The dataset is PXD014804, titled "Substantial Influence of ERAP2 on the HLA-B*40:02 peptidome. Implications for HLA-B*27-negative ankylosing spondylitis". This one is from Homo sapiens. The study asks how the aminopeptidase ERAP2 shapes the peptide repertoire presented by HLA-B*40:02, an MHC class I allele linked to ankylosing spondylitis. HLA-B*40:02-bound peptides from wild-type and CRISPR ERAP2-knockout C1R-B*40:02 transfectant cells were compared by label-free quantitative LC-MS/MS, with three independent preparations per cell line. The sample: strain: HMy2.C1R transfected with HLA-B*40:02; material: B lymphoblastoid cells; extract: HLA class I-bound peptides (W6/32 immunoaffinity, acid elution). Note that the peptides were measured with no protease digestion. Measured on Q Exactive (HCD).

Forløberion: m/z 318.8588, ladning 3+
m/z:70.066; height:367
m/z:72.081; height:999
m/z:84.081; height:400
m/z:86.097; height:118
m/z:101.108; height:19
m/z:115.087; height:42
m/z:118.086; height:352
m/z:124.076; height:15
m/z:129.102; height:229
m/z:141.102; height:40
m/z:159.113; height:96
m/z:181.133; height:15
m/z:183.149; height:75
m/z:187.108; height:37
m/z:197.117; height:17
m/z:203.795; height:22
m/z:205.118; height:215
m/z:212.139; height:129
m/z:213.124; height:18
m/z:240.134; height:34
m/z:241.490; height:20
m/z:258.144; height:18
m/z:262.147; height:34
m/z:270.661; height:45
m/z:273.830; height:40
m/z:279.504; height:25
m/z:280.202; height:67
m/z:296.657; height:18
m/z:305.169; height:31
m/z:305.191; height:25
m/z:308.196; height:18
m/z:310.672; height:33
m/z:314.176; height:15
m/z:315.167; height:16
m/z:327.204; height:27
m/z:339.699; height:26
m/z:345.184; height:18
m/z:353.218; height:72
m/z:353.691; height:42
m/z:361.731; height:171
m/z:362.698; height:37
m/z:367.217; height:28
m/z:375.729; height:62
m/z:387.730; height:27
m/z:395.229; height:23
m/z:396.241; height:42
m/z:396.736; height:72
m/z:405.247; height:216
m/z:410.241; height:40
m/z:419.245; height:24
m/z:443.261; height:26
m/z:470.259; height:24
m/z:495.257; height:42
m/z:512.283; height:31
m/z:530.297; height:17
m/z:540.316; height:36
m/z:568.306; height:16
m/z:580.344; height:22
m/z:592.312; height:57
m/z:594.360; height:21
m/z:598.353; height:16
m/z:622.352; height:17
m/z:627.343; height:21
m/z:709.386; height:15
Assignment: KEGKPPISV, high, 99%
Backbone bonds with an ion: 6 of 8 | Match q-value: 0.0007 | Measured neutral mass: 953.555 Da
Marked peaks: 72.081: imm. V, 84.081: imm. K-NH3, 70.066: imm. P, 118.086: y1, 205.118: y2, 86.097: imm. L/I, 375.729: b7^2+, 270.661: b5^2+, 410.241: b8-H2O^2+, 187.108: y2-H2O, 540.316: b5, 240.134: b2-H2O, 262.147: b5-NH3^2+, 310.672: b6-NH3^2+, 367.217: b7-NH3^2+, 443.261: b4, 419.245: b8^2+, 395.229: internal PPIS, 101.108: a1, 308.196: internal PPI, 258.144: b2, 315.167: b3